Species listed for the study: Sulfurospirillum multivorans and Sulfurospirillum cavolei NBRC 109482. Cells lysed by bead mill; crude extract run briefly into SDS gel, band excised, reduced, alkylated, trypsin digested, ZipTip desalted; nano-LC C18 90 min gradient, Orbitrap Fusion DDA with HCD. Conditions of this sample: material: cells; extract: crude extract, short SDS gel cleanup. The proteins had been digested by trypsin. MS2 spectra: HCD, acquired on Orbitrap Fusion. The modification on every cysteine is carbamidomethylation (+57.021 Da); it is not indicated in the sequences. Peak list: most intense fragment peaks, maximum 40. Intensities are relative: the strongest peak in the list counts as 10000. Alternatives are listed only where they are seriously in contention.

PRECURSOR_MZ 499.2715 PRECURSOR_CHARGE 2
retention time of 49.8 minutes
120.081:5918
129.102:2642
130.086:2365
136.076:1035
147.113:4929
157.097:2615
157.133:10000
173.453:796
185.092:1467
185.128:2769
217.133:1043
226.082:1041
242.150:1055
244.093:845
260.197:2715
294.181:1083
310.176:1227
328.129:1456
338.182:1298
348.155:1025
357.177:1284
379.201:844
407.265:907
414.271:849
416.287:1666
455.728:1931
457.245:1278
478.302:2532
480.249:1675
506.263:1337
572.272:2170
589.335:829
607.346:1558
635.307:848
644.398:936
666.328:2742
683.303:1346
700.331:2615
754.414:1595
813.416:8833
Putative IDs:
- AILQDFYK 0.99
Modified residues: none
Formula: C48H72N10O13
Precursor error: +0.4 ppm
Share of listed intensity explained: 58%
Bonds covered: 6 of 7
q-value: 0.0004
Source protein: N-acetyl-gamma-glutamyl-phosphate reductase (argC, A0AA86DYD9)
Location: 256-263
Organism: Sulfurospirillum multivorans
Stretches of unproven order: A1-I2
Assignments:
147.113 y1
310.176 y2
457.245 y3
572.272 y4
700.331 y5
813.416 y6
185.128 b2
129.102 y1-H2O
130.086 y1-NH3
683.303 y5-NH3
157.133 a2
242.150 int LQ
357.177 int LQD
120.081 Imm-F
136.076 Imm-Y
Another precursor seems to contribute: ENFEAFIK (2+), giving b2 244.093, y2 260.197, y3 407.265, y4 478.302, y5 607.346, y6 754.414